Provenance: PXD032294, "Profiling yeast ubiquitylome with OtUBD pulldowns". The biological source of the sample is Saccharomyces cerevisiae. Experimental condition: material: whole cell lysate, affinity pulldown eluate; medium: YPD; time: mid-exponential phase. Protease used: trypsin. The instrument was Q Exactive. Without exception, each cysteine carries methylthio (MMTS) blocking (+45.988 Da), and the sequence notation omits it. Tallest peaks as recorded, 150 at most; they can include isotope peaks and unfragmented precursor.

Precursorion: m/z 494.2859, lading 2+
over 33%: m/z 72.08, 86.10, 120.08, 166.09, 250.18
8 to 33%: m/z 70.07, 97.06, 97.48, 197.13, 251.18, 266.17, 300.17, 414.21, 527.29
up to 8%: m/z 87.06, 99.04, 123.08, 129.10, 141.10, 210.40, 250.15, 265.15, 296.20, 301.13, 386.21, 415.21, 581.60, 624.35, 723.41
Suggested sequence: LWNLPVVF (high, 99%)
Mods: none | Formula: C51H74N10O10 | Calculated mass: 986.5589 Da | Share of listed intensity explained: 68% | Bonds covered: 6 of 7 | From protein: Pyruvate dehydrogenase E1 component subunit alpha, mitochondrial (PDA1, P16387) | Location: 233-240 | Species: Saccharomyces cerevisiae | Order taken from the database: L1-W2
Peaks accounted for: y1 166.09 | y2 265.15 | b2 300.17 | b3 414.21 | b4 527.29 | b5 624.35 | b6 723.41 | a3 386.21 | PV internal 197.13 | PVV internal 296.20 | WN internal 301.13 | imm. P 70.07 | imm. V 72.08 | imm. L/I 86.10 | imm. N 87.06 | imm. F 120.08 | b3 iso1 415.21